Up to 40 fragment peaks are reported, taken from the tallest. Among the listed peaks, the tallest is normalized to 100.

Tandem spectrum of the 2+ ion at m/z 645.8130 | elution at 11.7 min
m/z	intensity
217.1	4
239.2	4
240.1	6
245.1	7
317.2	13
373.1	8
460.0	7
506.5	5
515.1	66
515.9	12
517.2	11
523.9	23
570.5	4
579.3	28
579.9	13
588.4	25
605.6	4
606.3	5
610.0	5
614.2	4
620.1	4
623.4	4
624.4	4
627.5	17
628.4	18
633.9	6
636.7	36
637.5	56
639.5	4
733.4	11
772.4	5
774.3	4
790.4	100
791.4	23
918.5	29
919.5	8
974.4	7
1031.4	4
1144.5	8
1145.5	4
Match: DEQKGSEAEGLK
Match probability: 0.99
Modifications: none | Chemical formula: C52H87N15O23 | Precursor mass error: +1.2 ppm | Explained intensity: 63% | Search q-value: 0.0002 | Specificity: one end was not made by the enzyme | Order not fixed by the main ion series: S6-E7, A8-E9
What each peak is: {"y8": 790.4, "p-H2O 2+": 636.7, "y9": 918.5, "y11-H2O 2+": 579.3, "y11 2+": 588.4, "y10 2+": 523.9, "y8 isotope": 791.4, "y6-H2O": 628.4, "y3": 317.2, "y5": 517.2, "y7": 733.4, "y9 isotope": 919.5, "b3": 373.1, "b11": 1144.5, "b2": 245.1, "y9 2+": 460.0, "b9": 974.4, "y8-H2O": 772.4, "a2": 217.1, "b11 isotope": 1145.5, "b10": 1031.4, "b7": 774.3}

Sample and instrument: Sample details: run type: standard; material: synthetic tryptic peptide pool. Instrument: Orbitrap Fusion ETD; fragmentation: CID. Fragments were measured at unit resolution, so match them within 0.5 m/z. Sample: chemically synthesised peptides.